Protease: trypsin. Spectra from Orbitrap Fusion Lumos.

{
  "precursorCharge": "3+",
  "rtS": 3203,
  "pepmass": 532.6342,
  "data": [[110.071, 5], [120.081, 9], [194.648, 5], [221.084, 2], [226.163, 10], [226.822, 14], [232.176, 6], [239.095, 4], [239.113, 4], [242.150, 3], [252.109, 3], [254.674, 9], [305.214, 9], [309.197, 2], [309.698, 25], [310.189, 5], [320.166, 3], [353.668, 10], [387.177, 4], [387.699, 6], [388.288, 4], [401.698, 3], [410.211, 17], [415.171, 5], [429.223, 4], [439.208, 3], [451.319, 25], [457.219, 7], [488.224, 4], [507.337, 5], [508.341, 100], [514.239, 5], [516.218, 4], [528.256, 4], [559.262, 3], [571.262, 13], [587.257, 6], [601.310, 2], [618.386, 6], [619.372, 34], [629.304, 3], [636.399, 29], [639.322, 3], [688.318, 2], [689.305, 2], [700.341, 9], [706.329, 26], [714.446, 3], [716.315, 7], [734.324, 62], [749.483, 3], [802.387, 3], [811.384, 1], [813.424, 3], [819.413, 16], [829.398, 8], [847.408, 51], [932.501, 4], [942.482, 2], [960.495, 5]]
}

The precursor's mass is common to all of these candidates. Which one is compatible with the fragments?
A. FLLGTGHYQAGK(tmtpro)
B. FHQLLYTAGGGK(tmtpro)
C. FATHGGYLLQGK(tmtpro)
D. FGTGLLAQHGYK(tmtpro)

C, FATHGGYLLQGK(tmtpro).

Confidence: firm
Identified fragments: 451.319 y1; 226.163 y1^2+; 508.341 y2; 254.674 y2^2+; 636.399 y3; 749.483 y4; 457.219 b4; 514.239 b5; 571.262 b6; 734.324 b7; 847.408 b8; 960.495 b9; 618.386 y3-H2O; 619.372 y3-NH3; 310.189 y3-NH3^2+; 439.208 b4-H2O; 716.315 b7-H2O; 829.398 b8-H2O; 942.482 b9-H2O; 429.223 a4; 706.329 a7; 819.413 a8; 932.501 a9; 239.113 int. TH; 242.150 int. LQ; 252.109 int. HGG; 415.171 int. HGGY; 110.071 imm. H; 120.081 imm. F; 305.214 intact tag